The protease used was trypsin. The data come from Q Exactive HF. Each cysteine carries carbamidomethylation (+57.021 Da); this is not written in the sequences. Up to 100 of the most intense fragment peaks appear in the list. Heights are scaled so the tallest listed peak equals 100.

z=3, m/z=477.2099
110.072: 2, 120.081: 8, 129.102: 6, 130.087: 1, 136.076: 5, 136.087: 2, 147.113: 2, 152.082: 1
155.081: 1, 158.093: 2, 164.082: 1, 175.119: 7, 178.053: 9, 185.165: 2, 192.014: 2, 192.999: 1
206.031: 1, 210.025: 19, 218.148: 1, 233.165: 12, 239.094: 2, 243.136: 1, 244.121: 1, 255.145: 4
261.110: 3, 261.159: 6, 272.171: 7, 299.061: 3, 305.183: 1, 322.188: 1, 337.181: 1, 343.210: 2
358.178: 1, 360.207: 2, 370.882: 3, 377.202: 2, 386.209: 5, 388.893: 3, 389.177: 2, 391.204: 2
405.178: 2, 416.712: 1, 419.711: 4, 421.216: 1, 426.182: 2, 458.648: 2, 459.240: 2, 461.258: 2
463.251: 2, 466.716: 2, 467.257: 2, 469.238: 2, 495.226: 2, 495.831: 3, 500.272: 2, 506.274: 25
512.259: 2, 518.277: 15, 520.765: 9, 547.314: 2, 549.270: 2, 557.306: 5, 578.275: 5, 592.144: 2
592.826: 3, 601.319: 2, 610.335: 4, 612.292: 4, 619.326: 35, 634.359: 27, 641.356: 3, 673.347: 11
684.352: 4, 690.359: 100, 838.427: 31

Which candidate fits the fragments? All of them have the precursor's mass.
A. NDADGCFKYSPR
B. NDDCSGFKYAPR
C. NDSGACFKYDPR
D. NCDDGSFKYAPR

The answer is NCDDGSFKYAPR, option D.

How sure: very strong, 99%
Peak assignments: y1 175.119, y2 272.171, y3 343.210, y4 506.274, y5 634.359, y8++ 463.251, y9++ 520.765, y10++ 578.275, y1-NH3 158.093, y2-NH3 255.145, imm(F) 120.081, imm(Y) 136.076